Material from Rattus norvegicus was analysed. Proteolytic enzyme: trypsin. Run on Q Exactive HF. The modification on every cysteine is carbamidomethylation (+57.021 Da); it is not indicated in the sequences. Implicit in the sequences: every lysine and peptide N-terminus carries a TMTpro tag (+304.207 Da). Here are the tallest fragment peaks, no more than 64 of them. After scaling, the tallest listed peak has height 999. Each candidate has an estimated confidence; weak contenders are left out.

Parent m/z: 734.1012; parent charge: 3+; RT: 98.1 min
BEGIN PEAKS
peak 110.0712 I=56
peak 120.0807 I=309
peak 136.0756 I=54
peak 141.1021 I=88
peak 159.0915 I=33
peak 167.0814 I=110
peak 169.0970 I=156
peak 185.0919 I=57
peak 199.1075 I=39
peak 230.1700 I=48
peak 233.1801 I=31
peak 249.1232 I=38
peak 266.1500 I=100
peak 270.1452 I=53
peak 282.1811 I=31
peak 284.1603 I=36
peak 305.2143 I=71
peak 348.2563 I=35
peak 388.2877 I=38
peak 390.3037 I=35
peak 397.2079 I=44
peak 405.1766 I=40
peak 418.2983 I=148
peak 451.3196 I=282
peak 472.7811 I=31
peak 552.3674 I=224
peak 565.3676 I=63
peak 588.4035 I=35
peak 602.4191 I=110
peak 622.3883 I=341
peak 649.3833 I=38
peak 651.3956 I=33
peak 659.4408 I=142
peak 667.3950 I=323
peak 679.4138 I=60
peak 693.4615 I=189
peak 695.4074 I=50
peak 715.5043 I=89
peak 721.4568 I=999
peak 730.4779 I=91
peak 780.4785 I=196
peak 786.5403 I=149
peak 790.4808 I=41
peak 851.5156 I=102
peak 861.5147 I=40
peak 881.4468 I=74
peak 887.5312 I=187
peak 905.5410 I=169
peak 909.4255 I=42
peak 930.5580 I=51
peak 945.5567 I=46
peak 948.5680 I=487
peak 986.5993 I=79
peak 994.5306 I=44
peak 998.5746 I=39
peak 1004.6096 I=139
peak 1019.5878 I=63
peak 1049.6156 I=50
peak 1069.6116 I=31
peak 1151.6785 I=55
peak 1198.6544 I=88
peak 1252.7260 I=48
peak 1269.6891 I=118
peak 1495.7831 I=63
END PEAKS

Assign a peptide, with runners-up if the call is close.
LFGVPSVFTPAIDTK
Posterior probability: 99%

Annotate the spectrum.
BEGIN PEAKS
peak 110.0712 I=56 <?>
peak 120.0807 I=309 <Imm-F>
peak 136.0756 I=54 <?>
peak 141.1021 I=88 <internal-PA-28>
peak 159.0915 I=33 <?>
peak 167.0814 I=110 <internal-PS-18>
peak 169.0970 I=156 <internal-PA>
peak 185.0919 I=57 <internal-PS>
peak 199.1075 I=39 <internal-TP>
peak 230.1700 I=48 <?>
peak 233.1801 I=31 <?>
peak 249.1232 I=38 <internal-FT>
peak 266.1500 I=100 <internal-VPS-18>
peak 270.1452 I=53 <internal-TPA>
peak 282.1811 I=31 <internal-PAI>
peak 284.1603 I=36 <internal-VPS>
peak 305.2143 I=71 <tag ion>
peak 348.2563 I=35 <?>
peak 388.2877 I=38 <?>
peak 390.3037 I=35 <a1>
peak 397.2079 I=44 <internal-PAID>
peak 405.1766 I=40 <?>
peak 418.2983 I=148 <b1>
peak 451.3196 I=282 <y1>
peak 472.7811 I=31 <?>
peak 552.3674 I=224 <y2>
peak 565.3676 I=63 <b2>
peak 588.4035 I=35 <?>
peak 602.4191 I=110 <?>
peak 622.3883 I=341 <b3>
peak 649.3833 I=38 <y3-18>
peak 651.3956 I=33 <?>
peak 659.4408 I=142 <?>
peak 667.3950 I=323 <y3>
peak 679.4138 I=60 <?>
peak 693.4615 I=189 <a4>
peak 695.4074 I=50 <?>
peak 715.5043 I=89 <?>
peak 721.4568 I=999 <b4>
peak 730.4779 I=91 <?>
peak 780.4785 I=196 <y4>
peak 786.5403 I=149 <?>
peak 790.4808 I=41 <?>
peak 851.5156 I=102 <y5>
peak 861.5147 I=40 <?>
peak 881.4468 I=74 <?>
peak 887.5312 I=187 <b6-18>
peak 905.5410 I=169 <b6>
peak 909.4255 I=42 <?>
peak 930.5580 I=51 <y6-18>
peak 945.5567 I=46 <?>
peak 948.5680 I=487 <y6>
peak 986.5993 I=79 <b7-18>
peak 994.5306 I=44 <?>
peak 998.5746 I=39 <?>
peak 1004.6096 I=139 <b7>
peak 1019.5878 I=63 <?>
peak 1049.6156 I=50 <y7>
peak 1069.6116 I=31 <?>
peak 1151.6785 I=55 <b8>
peak 1198.6544 I=88 <?>
peak 1252.7260 I=48 <b9>
peak 1269.6891 I=118 <?>
peak 1495.7831 I=63 <?>
END PEAKS